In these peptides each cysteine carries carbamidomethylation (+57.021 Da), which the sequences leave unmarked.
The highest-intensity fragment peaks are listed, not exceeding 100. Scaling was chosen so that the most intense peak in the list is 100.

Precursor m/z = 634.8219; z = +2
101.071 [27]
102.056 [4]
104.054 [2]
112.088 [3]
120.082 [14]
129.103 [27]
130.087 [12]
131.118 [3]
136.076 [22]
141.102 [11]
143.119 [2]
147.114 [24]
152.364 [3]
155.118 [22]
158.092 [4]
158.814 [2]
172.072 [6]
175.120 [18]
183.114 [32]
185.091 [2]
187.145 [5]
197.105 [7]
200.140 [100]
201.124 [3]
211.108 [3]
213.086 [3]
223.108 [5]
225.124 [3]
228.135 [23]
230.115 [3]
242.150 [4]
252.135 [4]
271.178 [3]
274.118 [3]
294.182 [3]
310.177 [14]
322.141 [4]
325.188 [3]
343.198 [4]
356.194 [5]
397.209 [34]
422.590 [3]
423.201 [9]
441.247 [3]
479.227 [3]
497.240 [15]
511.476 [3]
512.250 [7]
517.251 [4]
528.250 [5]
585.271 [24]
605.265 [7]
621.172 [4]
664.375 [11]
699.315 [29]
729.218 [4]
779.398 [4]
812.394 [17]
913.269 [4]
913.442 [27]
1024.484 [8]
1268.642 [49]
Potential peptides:
#1 NLQTLNGMSYK | 99%
Calculated mass: 1267.6231 Da | Mass error: +4.9 ppm | Intensity explained: 60% | From protein: SSD domain-containing protein (HMPREF9195_01202, A0AA87NQB9) | Location: 186-196 | Neutral mass: 1267.629 Da | Residues whose order the peaks leave open: N1-L2
Assigned peaks: 101.071 Q immonium, 104.054 M immonium, 129.103 y1-H2O, 130.087 y1-NH3, 136.076 Y immonium, 147.114 y1, 172.072 internal NG, 200.140 a2, 211.108 b2-NH3, 228.135 b2, 230.115 internal QT, 242.150 internal LQ, 310.177 y2, 325.188 internal LQT-H2O, 343.198 internal LQT, 356.194 b3, 397.209 y3, 512.250 y9-H2O 2+, 528.250 y4, 585.271 y5, 699.315 y6, 812.394 y7, 913.442 y8, 1024.484 y9-NH3

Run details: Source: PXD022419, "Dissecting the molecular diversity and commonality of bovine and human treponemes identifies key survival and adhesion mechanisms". Experimental condition: organism: Treponema sp. T19; material: cell pellet. Cleavage enzyme: trypsin. Instrument for these spectra: Q Exactive.